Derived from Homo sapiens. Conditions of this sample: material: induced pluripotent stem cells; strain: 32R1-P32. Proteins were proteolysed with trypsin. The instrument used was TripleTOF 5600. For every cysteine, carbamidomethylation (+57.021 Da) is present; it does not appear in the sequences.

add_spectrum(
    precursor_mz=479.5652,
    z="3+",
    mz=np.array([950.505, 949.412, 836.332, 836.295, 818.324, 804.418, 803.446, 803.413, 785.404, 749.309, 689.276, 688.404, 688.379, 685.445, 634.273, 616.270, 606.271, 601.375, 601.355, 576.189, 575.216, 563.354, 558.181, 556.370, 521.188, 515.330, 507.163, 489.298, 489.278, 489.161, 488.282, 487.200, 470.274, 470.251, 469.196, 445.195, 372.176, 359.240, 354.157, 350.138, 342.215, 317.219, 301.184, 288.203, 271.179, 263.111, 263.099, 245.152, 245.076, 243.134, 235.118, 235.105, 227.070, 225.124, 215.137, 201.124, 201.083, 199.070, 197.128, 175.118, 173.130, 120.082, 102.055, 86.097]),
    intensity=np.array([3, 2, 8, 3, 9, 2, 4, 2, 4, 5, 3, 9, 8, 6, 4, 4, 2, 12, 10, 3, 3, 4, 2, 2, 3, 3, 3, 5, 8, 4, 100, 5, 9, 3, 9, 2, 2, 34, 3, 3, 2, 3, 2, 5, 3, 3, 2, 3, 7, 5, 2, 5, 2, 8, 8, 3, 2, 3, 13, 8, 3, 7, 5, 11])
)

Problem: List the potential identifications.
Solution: EIEDFDSLEALR (confident)

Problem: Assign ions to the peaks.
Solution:
488.282 y4
359.240 y3
601.375 y5
86.097 L/I immonium
818.324 b7-H2O
688.404 y6
470.274 y4-H2O
469.196 b4-H2O
215.137 a2
175.118 y1
225.124 b2-H2O
836.332 b7
245.076 internal ED
120.082 F immonium
243.134 b2
288.203 y2
102.055 a1
487.200 b4
749.309 b6
616.270 b5-H2O
634.273 b5
785.404 y7-H2O
201.124 internal SL
950.505 y8
271.179 y2-NH3
372.176 b3
301.184 y5++
949.412 b8
803.413 y7
342.215 y3-NH3
445.195 internal DSLE

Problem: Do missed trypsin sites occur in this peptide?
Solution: Zero missed sites.

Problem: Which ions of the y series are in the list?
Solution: y1, y2, y3, y4, y5, y6, y7 and y8.

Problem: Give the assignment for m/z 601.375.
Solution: The peak at m/z 601.375 is y5: the last 5 residues (LEALR), charge 1+.

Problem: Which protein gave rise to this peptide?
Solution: Ran GTPase-activating protein 1 (RANGAP1, P46060), residues 44 to 55.